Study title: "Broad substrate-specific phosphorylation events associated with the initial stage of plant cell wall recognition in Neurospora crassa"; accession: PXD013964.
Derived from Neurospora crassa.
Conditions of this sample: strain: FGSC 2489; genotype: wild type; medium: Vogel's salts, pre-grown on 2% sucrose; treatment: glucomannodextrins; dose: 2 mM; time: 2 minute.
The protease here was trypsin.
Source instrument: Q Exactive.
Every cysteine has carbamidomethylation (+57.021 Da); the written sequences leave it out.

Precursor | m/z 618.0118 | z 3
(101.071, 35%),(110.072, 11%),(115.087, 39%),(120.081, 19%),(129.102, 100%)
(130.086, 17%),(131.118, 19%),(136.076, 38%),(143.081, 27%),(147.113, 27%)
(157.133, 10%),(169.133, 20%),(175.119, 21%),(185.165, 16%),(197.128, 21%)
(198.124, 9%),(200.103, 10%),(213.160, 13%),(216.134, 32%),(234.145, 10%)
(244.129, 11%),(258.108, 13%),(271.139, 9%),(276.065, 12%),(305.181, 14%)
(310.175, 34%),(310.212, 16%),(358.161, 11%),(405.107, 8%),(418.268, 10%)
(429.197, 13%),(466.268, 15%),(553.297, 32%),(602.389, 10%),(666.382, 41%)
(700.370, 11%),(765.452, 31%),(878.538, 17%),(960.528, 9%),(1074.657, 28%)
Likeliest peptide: AAQEYSKPVIVLSGVYK
Estimated confidence: secure, 99%
Other possibilities: none found
Formula: C86H138N20O25
Theoretical neutral mass: 1851.0142 Da
Precursor mass error: -0.3 ppm
Bonds covered: 10 of 16
From protein: Translation initiation factor eIF2B subunit beta (NCU08952, Q1K6L3)
Protein positions: 313-329
Neutral mass: 1851.014 Da
Order not shown by the fragments: E4-K7, P8-V9, G14-V15
What each peak is:
101.071 → immonium Q
115.087 → a2
129.102 → y1-H2O
130.086 → y1-NH3
136.076 → immonium Y
143.081 → b2
147.113 → y1
169.133 → int(PV-CO)
185.165 → int(VI-CO)
197.128 → int(PV)
198.124 → int(SK-H2O)
200.103 → int(AQ)
213.160 → int(VI)
216.134 → int(SK)
244.129 → int(SGV)
258.108 → int(QE)
271.139 → b3
310.175 → y2
310.212 → int(PVI)
466.268 → y4
553.297 → y5
666.382 → y6
765.452 → y7
878.538 → y8
1074.657 → y10